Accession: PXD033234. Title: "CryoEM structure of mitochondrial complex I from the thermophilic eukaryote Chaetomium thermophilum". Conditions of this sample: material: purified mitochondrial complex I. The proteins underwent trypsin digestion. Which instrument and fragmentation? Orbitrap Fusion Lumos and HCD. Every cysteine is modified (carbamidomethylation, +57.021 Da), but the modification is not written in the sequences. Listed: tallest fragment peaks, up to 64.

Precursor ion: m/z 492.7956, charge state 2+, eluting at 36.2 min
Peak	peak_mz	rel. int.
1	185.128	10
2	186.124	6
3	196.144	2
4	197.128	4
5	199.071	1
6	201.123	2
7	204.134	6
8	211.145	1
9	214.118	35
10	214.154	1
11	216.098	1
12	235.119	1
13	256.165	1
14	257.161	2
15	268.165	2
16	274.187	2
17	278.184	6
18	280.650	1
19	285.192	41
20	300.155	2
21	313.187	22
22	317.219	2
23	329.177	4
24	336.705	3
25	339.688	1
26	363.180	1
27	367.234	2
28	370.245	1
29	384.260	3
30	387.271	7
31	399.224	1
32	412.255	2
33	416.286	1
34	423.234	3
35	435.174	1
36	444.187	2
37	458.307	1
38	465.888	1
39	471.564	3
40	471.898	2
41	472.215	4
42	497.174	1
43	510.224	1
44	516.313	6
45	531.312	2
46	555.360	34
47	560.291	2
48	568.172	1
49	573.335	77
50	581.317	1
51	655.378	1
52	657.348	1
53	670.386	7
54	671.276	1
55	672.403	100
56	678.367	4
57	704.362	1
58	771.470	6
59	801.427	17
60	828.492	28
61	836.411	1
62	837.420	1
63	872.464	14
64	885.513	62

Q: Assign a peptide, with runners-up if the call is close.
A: VGGVVGELVR
How sure: confident, 99%

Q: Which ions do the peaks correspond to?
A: 186.124 -> a3; 214.118 -> b3; 256.165 -> internal-GVV; 257.161 -> y2-NH3; 274.187 -> y2; 285.192 -> a4; 300.155 -> internal-GEL; 313.187 -> b4; 336.705 -> y6++; 370.245 -> y3-NH3; 384.260 -> a5; 387.271 -> y3; 399.224 -> internal-VGEL; 412.255 -> b5; 516.313 -> y4; 573.335 -> y5; 655.378 -> y6-NH3; 672.403 -> y6; 771.470 -> y7; 828.492 -> y8; 885.513 -> y9
Another precursor seems to contribute: IAMDPALVR (2+, m/z 493.28): 185.128 -> b2; 458.307 -> y4; 555.360 -> y5; 670.386 -> y6; 801.427 -> y7; 872.464 -> y8